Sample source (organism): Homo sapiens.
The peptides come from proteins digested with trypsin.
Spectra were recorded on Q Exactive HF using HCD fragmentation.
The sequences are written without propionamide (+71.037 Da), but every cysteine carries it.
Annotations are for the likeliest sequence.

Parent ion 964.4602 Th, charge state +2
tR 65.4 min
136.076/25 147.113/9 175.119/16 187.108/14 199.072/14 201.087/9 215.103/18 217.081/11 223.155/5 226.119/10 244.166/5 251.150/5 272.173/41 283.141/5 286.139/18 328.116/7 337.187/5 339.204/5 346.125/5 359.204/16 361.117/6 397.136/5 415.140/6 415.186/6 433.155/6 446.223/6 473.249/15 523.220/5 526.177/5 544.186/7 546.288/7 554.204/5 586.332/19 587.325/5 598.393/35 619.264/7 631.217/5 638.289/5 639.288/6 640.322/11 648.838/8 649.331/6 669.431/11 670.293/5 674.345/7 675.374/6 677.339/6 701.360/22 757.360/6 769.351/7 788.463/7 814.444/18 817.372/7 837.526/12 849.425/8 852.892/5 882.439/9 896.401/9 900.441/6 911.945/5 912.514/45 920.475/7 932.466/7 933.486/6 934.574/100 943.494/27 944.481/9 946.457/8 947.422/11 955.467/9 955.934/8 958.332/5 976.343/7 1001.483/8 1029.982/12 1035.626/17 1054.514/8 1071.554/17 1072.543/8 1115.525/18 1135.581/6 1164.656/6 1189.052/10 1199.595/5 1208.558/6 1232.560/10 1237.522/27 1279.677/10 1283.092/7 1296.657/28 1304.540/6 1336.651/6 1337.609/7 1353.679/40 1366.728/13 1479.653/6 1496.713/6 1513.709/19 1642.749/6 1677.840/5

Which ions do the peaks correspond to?
| m/z | ion |
|---|---|
| 147.113 | y1 |
| 598.393 | y5 |
| 669.431 | y6 |
| 837.526 | y8 |
| 934.574 | y9 |
| 1035.626 | y10 |
| 1164.656 | y11 |
| 1279.677 | y12 |
| 1366.728 | y13 |
| 217.081 | b2 |
| 346.125 | b3 |
| 433.155 | b4 |
| 199.072 | b2-H2O |
| 328.116 | b3-H2O |
| 415.140 | b4-H2O |
| 544.186 | b5-H2O |
| 631.217 | b6-H2O |
| 976.343 | b9-H2O |
| 955.467 | precursor-H2O++ |
| 955.934 | precursor-NH3++ |
| 337.187 | int(PPAA) |
| 339.204 | int(PQL) |

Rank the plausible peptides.
  ESESESDETPPAAPQLIK	99%

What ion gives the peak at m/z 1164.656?
The ion at m/z 1164.656 is y11, corresponding to the last 11 residues (ETPPAAPQLIK), charge 1+.

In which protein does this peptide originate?
H/ACA ribonucleoprotein complex subunit DKC1 (DKC1, O60832), residues 450 to 467.